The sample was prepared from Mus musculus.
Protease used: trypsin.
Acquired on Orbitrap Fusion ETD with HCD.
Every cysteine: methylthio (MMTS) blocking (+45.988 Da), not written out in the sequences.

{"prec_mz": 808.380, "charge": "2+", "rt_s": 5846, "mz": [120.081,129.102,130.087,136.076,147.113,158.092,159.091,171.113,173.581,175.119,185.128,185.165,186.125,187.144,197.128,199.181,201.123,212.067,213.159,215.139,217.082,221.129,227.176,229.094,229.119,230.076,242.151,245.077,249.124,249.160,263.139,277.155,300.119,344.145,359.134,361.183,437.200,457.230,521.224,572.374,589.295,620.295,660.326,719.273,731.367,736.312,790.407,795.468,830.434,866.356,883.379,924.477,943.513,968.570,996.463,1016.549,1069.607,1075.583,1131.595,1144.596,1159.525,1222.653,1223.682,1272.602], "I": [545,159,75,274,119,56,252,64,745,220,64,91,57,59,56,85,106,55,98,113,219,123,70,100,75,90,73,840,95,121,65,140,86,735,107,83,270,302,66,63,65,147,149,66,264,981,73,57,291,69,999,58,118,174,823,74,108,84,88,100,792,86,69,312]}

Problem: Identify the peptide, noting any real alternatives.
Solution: DEVLYLFPSDLCR
Probability: 0.99

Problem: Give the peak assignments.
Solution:
* 175.12 = y1
* 437.20 = y3
* 736.31 = y6
* 883.38 = y7
* 996.46 = y8
* 1159.53 = y9
* 1272.60 = y10
* 245.08 = b2
* 344.15 = b3
* 457.23 = b4
* 620.30 = b5
* 158.09 = y1-NH3
* 866.36 = y7-NH3
* 217.08 = a2
* 185.17 = internal VL-CO
* 201.12 = internal EV-CO
* 213.16 = internal VL
* 229.12 = internal EV
* 249.16 = internal LY-CO
* 277.16 = internal LY
* 300.12 = internal PSD
* 120.08 = immonium F
* 136.08 = immonium Y

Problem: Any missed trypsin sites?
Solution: None.

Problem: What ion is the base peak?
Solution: m/z 883.379 is labelled y7, which refers to the last 7 residues (FPSDLCR), charge 1+.